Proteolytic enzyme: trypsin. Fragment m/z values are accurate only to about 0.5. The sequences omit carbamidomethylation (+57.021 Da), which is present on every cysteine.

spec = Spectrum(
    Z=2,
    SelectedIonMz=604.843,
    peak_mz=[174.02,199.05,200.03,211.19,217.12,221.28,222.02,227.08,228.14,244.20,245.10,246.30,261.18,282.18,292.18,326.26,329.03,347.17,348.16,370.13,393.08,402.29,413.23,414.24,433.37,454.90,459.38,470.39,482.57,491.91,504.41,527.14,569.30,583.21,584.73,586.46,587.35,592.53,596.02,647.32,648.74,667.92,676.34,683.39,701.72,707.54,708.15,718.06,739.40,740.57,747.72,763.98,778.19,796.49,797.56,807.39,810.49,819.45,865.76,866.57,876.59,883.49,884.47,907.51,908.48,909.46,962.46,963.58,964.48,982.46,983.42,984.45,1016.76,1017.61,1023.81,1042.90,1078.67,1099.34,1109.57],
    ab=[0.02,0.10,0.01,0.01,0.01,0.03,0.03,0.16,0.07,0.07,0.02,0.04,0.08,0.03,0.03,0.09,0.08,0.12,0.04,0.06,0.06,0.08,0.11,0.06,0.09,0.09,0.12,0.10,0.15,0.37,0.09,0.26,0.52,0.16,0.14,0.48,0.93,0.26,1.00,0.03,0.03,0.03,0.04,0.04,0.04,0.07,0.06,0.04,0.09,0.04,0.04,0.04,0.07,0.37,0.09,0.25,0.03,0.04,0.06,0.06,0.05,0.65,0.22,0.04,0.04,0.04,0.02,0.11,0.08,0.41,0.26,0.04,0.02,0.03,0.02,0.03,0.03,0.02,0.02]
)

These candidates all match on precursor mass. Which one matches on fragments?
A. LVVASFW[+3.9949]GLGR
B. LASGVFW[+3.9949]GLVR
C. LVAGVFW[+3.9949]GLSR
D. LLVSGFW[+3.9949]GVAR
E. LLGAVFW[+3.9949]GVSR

D fits best. b and y ions matched in the spectrum: 7 for A, 1 for B, 1 for C, 15 for D and 3 for E.

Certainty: fairly high, 90%
Fragment annotation: a_2 at 199.05, b_2 at 227.08, y_2 at 246.30, b_3 at 326.26, y_4 at 402.29, b_4 at 413.23, y_8-H2O^2 at 433.37, b_5 at 470.39, y_9^2 at 491.91, y_5 at 592.53, parent-H2O^2 at 596.02, y_6 at 739.40, y_6+i at 740.57, y_7 at 796.49, y_7+i at 797.56, b_7 at 807.39, y_8 at 883.49, y_8+i at 884.47, b_9 at 963.58, b_9+i at 964.48, y_9 at 982.46, y_9+i at 983.42, y_10-NH3 at 1078.67